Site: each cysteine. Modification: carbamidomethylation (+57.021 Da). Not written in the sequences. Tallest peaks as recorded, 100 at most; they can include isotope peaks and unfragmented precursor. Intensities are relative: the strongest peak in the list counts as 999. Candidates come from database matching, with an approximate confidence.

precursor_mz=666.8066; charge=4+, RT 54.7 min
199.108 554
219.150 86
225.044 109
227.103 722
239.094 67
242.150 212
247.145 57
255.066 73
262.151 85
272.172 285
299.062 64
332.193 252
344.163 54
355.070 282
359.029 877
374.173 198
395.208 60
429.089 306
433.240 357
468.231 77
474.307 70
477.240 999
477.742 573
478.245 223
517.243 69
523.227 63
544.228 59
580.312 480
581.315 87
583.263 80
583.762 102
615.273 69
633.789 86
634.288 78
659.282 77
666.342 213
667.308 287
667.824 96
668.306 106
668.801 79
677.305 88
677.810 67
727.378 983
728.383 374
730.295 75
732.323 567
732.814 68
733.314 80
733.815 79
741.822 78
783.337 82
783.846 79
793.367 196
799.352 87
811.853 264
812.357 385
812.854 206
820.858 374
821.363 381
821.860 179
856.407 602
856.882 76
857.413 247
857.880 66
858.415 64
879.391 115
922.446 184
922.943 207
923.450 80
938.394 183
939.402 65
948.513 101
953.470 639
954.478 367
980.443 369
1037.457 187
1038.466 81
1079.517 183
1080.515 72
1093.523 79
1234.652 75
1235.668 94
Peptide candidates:
- VFCHADAHVQTSETGAPEFFTGGAK - 0.99
Precursor error: -3.8 ppm; Explained intensity: 65%; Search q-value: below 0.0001; Precursor neutral mass: 2663.197 Da; Stretches of unproven order: V1-F2, C3-H4, A7-H8, T14-G15, G22-K25
Fragment assignments: 199.108 internal-PE-CO, 219.150 a2, 227.103 internal-PE, 247.145 b2, 332.193 y4, 374.173 internal-PEF, 433.240 y5, 468.231 y9-H2O^2, 477.240 y9^2, 477.742 y9^2 13C, 478.245 y9^2 13C2, 544.228 b4, 580.312 y6, 581.315 y6 13C, 583.263 b10^2, 583.762 b10^2 13C, 615.273 b5, 633.789 b11^2, 634.288 b11^2 13C, 677.305 b12^2, 677.810 b12^2 13C, 727.378 y7, 728.383 y7 13C, 730.295 b6, 732.814 b13-H2O^2, 733.314 b13-NH3^2, 733.815 b13-NH3^2 13C, 741.822 b13^2, 783.337 b7-H2O, 811.853 b15-H2O^2, 812.357 b15-NH3^2, 812.854 b15-NH3^2 13C, 820.858 b15^2, 821.363 b15^2 13C, 821.860 b15^2 13C2, 856.407 y8, 857.413 y8 13C, 858.415 y8 13C2, 938.394 b8, 939.402 b8 13C, 953.470 y9, 954.478 y9 13C, 1037.457 b9, 1038.466 b9 13C

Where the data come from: The biological source of the sample is Paracoccus denitrificans PD1222. Sample details: strain: PD1222; material: cells; time: mid-exponential phase; extract: SDS lysate, tryptic peptides (SP3). The protease used was trypsin. The mass spectrometer was Q Exactive.